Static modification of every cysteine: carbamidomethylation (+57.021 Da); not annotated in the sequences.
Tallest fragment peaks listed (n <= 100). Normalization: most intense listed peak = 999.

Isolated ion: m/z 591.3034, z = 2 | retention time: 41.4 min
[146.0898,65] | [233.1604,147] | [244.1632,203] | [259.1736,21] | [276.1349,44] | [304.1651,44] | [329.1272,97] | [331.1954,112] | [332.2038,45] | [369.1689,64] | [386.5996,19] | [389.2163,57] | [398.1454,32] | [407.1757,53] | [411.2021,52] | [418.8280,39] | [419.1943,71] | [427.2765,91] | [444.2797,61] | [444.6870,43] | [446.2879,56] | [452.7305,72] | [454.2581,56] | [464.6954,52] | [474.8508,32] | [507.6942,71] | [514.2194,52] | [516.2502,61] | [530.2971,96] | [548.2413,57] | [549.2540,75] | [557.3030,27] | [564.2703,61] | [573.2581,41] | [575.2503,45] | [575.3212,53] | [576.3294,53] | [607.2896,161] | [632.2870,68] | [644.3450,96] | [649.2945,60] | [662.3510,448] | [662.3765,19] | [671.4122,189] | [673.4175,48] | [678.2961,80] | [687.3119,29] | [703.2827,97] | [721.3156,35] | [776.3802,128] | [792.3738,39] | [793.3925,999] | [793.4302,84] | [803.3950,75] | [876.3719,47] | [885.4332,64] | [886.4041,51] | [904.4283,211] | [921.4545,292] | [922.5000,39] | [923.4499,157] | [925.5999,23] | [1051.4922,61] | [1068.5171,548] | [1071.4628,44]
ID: IFQMSMLSPK (0.99)
Modified residues: none | Chemical formula: C53H88N12O14S2 | Calculated monoisotopic mass: 1180.5984 Da | Precursor mass error: -5.2 ppm | Backbone bonds with an ion: 8 of 9 | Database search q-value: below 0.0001 | Protein match: ATP-dependent transporter SufC (sufC, A0A0H3C8K7) | Residues: 156-165 | Protein's organism: Caulobacter vibrioides | Measured neutral mass: 1180.592 Da | Cleavage: one end was not made by the enzyme
Peak assignments:
  793.3925 y7
  1068.5171 y9
  662.3510 y6
  921.4545 y8
  904.4283 y8-NH3
  244.1632 y2
  607.2896 b5
  233.1604 a2
  331.1954 y3
  644.3450 y6-H2O
  419.1943 internal SMLS
  444.2797 y4
  1051.4922 y9-NH3
  389.2163 b3
  407.1757 internal FQM
  575.3212 y5
  276.1349 internal FQ
  557.3030 y5-H2O

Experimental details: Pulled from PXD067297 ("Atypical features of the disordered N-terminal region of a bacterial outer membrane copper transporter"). Sample origin: Caulobacter vibrioides NA1000. Experimental condition: strain: NA1000; medium: PYE. Digestion: trypsin. Note that the instrument was timsTOF Pro.